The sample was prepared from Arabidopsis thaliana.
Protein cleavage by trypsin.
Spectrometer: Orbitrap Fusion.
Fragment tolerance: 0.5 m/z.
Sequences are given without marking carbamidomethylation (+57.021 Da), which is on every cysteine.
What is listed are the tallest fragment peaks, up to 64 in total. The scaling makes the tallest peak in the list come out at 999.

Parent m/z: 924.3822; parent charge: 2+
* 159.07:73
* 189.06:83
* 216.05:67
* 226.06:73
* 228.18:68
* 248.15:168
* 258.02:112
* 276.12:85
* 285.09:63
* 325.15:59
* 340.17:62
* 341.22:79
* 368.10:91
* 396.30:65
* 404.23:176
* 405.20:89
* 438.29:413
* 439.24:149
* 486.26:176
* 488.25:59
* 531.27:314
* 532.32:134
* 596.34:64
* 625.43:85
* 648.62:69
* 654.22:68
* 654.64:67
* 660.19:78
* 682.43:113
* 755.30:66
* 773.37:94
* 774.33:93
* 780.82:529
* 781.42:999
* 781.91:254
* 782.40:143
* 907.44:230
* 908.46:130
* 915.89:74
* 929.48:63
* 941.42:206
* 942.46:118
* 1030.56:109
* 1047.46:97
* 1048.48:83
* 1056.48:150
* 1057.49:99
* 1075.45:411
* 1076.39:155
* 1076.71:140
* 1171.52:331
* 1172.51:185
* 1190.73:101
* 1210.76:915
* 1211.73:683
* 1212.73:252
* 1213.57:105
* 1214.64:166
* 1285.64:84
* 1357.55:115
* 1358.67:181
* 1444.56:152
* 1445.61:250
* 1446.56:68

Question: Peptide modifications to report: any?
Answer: None to report.

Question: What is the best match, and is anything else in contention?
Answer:
#1 STGGTSWDDGSDYDGVTK | 0.99

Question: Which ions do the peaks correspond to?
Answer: 248.15 [y2 +TK], 682.43 [y6], 941.42 [y9 +GSD], 1056.48 [y10 +D], 1171.52 [y11 +D], 1357.55 [y12 +W], 773.37 [y14++ +TS], 189.06 [b2 +ST], 907.44 [b9], 228.18 [b3-H2O], 285.09 [b4-H2O], 660.19 [b7-NH3], 404.23 [b5 or y4], 1444.56 [y13 or b14], 159.07 [immonium W], 908.46 [b9 iso1], 942.46 [y9 iso1], 1057.49 [y10 iso1], 1172.51 [y11 iso1]